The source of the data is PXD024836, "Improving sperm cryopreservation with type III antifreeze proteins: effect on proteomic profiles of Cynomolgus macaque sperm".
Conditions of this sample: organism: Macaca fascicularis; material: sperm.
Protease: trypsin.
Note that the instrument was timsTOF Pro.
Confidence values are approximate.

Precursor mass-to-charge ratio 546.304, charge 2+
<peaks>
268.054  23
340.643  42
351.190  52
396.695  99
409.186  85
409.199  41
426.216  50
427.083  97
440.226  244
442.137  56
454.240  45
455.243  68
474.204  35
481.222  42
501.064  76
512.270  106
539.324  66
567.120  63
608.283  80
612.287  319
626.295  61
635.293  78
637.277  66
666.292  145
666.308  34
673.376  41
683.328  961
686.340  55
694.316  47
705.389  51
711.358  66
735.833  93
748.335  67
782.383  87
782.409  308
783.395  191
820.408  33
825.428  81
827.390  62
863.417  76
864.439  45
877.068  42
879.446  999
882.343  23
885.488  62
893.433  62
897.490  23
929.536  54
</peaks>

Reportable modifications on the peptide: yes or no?
None.

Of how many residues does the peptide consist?
Its length is 9 residues.

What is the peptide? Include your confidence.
{"VLPVAWHNR": "98%"}

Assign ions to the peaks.
409.19 y3-NH3; 426.22 y3; 440.23 y7++; 454.24 PVAW internal; 612.29 y4; 666.31 y5-NH3; 683.33 y5; 782.38 y6; 879.45 y7

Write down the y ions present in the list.
y3, y4, y5, y6 and y7.